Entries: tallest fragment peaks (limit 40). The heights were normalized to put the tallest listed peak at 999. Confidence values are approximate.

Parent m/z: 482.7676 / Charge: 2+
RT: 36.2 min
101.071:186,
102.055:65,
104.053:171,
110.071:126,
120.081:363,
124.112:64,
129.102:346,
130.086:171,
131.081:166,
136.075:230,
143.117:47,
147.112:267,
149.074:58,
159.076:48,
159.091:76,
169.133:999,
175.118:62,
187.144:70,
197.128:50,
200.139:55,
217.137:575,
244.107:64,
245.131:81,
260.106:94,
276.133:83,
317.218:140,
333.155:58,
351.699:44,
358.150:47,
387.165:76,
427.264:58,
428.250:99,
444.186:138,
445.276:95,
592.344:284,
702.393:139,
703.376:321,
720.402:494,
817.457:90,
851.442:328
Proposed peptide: LMQFQGLK
Conf.: very strong, 99%
Mods: none | Precursor mass error: -0.5 ppm | Backbone bonds with an ion: 6 of 7 | Precursor neutral mass: 963.521 Da
Assigned peaks:
- 101.071: Imm-Q
- 104.053: Imm-M
- 120.081: Imm-F
- 129.102: y1-H2O
- 130.086: y1-NH3
- 147.112: y1
- 217.137: a2
- 245.131: b2
- 260.106: int MQ
- 276.133: int QF
- 317.218: y3
- 333.155: int FQG
- 427.264: y4-H2O
- 428.250: y4-NH3
- 445.276: y4
- 592.344: y5
- 703.376: y6-NH3
- 720.402: y6
- 851.442: y7

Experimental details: Proteolysis was carried out with trypsin. Instrument | Q Exactive HF-X.